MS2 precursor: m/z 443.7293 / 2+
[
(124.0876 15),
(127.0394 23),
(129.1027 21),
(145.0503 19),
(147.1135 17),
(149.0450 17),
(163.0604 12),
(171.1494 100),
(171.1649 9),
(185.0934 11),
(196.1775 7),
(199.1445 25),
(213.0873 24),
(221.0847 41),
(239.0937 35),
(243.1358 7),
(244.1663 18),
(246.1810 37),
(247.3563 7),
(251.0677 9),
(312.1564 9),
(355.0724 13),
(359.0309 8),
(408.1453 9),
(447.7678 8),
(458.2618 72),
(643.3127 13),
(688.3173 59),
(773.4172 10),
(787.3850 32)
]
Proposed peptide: VVDDPDVK
Probability: 99%
Monoisotopic mass: 885.4444 Da
Precursor mass error: -0.4 ppm
Matched intensity: 59%
Backbone bonds with an ion: 5 of 7
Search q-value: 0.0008
Protein's organism: Aspergillus oryzae
Precursor neutral mass: 885.444 Da
Order taken from the database: P5-D6
Identified fragments: 129.10 -> y1-18; 147.11 -> y1; 171.15 -> a2; 185.09 -> int. DP-28; 199.14 -> b2; 213.09 -> int. DP; 246.18 -> y2; 312.16 -> int. PDV; 458.26 -> y4; 688.32 -> y6; 787.39 -> y7

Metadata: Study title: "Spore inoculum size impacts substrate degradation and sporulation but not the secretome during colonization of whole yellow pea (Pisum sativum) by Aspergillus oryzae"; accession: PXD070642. Species in the dataset: Lathyrus oleraceus and Aspergillus oryzae RIB40. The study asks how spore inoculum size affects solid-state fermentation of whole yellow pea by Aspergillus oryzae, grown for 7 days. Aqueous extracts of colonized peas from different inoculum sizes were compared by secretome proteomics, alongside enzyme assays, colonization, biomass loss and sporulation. Experimental condition: material: aqueous extract of colonized pea; time: 7 days; medium: whole yellow pea (solid-state fermentation). Digestion protease: trypsin. Instrument of acquisition: Orbitrap Exploris 480.